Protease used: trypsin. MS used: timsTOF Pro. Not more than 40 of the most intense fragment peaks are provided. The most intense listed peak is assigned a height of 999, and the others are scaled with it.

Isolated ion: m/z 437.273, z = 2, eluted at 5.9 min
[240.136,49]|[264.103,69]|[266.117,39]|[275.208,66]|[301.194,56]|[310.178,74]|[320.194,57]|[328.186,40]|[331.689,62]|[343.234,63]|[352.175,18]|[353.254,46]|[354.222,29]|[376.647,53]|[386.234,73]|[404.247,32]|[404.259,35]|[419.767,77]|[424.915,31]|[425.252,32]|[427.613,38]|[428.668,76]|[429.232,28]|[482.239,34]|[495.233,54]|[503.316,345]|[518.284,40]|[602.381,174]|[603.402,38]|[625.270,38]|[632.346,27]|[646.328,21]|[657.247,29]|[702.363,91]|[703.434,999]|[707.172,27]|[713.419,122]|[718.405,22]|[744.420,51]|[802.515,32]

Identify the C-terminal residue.
K, that is, lysine.

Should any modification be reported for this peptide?
None.

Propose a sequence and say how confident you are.
AVTVVEKK (confident)

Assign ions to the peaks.
y2 = 275.21 | int(VVE-18) = 310.18 | int(VVE) = 328.19 | y3-18 = 386.23 | y3 = 404.25 | int(TVVE) = 429.23 | y4 = 503.32 | y5 = 602.38 | y6 = 703.43 | y7 = 802.52

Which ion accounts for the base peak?
Peak at m/z 703.434, assigned y6: the last 6 residues (TVVEKK), charge 1+.